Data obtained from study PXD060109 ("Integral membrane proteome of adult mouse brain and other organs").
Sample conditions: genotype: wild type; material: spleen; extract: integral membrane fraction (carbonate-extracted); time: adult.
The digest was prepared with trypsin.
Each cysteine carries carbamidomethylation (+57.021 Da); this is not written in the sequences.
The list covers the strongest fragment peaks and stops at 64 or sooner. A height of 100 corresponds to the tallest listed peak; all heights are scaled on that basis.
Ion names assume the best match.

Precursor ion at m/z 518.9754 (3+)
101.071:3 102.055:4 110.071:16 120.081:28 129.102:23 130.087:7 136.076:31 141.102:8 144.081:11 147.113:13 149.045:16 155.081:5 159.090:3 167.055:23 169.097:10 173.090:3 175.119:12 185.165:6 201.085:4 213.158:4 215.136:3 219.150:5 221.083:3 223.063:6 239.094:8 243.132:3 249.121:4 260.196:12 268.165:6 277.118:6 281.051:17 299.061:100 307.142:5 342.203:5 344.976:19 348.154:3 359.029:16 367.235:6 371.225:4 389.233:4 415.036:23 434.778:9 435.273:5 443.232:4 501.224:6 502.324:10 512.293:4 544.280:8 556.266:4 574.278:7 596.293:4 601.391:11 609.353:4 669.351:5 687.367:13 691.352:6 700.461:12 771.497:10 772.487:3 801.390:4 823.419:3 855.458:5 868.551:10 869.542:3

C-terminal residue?
Lysine, K.

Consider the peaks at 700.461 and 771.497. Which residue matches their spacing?
Taking the difference yields 71.036, in agreement with alanine (A), residue mass 71.037.

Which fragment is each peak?
y1 = 147.113, y2 = 260.196, y4 = 502.324, y5 = 601.391, y6 = 700.461, y7 = 771.497, y8 = 868.551, y8 2+ = 434.778, b6 = 574.278, b7 = 687.367, b9 = 855.458, y1-H2O = 129.102, y1-NH3 = 130.087, y3-H2O = 371.225, b6-H2O = 556.266, b7-H2O = 669.351, internal PAV = 268.165, internal VIE = 342.203, internal PAVV = 367.235, imm E = 102.055

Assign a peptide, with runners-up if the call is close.
TKAEGSLPAVVIEIK [very high, 99%]